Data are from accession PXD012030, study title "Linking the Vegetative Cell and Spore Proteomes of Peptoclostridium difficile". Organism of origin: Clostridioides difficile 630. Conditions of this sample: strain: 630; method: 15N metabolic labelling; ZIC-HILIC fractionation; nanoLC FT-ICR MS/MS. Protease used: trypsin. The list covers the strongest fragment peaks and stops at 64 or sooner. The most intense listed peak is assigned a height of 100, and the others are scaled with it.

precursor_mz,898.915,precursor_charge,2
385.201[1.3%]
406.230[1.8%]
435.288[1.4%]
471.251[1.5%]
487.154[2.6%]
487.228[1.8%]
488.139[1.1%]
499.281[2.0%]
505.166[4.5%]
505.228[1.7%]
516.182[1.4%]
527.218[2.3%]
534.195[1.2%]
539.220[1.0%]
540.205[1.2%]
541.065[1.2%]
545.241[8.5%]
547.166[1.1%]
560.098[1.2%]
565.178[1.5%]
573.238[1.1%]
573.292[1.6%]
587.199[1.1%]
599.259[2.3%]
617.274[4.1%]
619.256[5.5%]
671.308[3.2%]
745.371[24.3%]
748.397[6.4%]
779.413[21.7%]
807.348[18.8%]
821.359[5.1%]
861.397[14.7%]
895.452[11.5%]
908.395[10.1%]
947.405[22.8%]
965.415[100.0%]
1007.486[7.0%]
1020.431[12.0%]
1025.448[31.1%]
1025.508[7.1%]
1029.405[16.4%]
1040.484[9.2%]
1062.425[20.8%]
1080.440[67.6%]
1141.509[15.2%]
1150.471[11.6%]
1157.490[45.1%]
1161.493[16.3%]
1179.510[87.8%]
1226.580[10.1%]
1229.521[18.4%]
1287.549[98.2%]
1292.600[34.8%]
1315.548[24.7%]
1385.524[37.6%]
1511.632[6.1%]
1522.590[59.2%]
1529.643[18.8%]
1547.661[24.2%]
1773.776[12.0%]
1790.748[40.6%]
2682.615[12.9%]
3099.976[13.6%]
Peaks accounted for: 505.228 [b4], 807.348 [y7], 908.395 [y8], 947.405 [y9-H2O], 965.415 [y9], 1062.425 [y10-H2O], 1080.440 [y10], 1161.493 [y11-H2O], 1179.510 [y11], 1292.600 [y12]
Putative peptide: FDELLVDGTGTSEEER
Est. probability: 90%
PTMs: none | Matched intensity: 36% | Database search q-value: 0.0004 | Source protein: FMN dependent NADH:quinone oxidoreductase (azoR, Q18C63) | Location: 182-197 | Precursor neutral mass: 1795.815 Da